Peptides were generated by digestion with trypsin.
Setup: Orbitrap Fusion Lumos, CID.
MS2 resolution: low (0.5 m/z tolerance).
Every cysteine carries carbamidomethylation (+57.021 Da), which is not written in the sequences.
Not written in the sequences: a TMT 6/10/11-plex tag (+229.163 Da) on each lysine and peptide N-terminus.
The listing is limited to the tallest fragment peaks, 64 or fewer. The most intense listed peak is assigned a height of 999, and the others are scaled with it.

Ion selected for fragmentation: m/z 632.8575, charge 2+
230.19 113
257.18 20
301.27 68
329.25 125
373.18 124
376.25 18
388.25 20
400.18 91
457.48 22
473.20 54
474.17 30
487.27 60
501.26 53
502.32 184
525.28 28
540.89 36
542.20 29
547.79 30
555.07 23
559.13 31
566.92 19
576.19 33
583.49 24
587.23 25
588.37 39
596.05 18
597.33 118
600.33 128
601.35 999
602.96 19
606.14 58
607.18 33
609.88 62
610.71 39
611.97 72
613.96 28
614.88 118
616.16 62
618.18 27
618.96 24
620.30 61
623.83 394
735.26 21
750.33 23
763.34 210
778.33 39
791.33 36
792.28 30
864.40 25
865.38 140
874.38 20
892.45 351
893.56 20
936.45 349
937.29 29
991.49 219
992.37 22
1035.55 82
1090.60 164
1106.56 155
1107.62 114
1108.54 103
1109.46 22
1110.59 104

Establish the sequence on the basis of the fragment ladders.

The precursor appears at m/z 632.8575 with charge 2+; its neutral mass is 1263.700 Da.

y series, C-terminal residue first, counted from water plus a proton (19.018):
y ion 373.18: +354.16 = a gap, not read here
y ion 502.32: +129.14 = E
y ion 778.33: +276.01 = possibly E + F, or E + M(+15.99), or L/I + Y (order not shown)
y ion 865.38: +87.05 = S
y ion 936.45: +71.07 = A
The gap from the last y ion to the whole peptide (MH+) is 328.26, which corresponds to V with the terminal +229.16

Stepping through the b ions from the N-terminus, beginning from a proton (1.007):
b1 329.25: +328.24 = V with the terminal +229.16
b2 400.18: +70.93 = A
b3 487.27: +87.09 = S
b5 763.34: +276.07 = possibly E + F, or E + M(+15.99), or L/I + Y (order not shown)
b6 892.45: +129.11 = E
b7 991.49: +99.04 = V
b8 1090.60: +99.11 = V
From the last b ion to the whole peptide (MH+ - H2O): 156.10 = R

Reading, N- to C-terminus: VAS<gap 276.07>EVVR (unresolved stretches are given as masses).

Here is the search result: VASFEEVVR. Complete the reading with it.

276.07 Da is FE, whose residues add up to 276.111.
Peptide mass: 1263.703 Da (calculated).

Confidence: very high
Assignments:
m/z 623.83: prec-H2O++
m/z 892.45: b6
m/z 936.45: y8
m/z 991.49: b7
m/z 763.34: b5
m/z 502.32: y4
m/z 1090.60: b8
m/z 865.38: y7
m/z 329.25: b1
m/z 373.18: y3
m/z 400.18: b2
m/z 301.27: a1
m/z 487.27: b3
m/z 778.33: y6
m/z 937.29: y8 iso1
m/z 864.40: a6
m/z 992.37: b7 iso1
m/z 893.56: b6 iso1
m/z 874.38: b6-H2O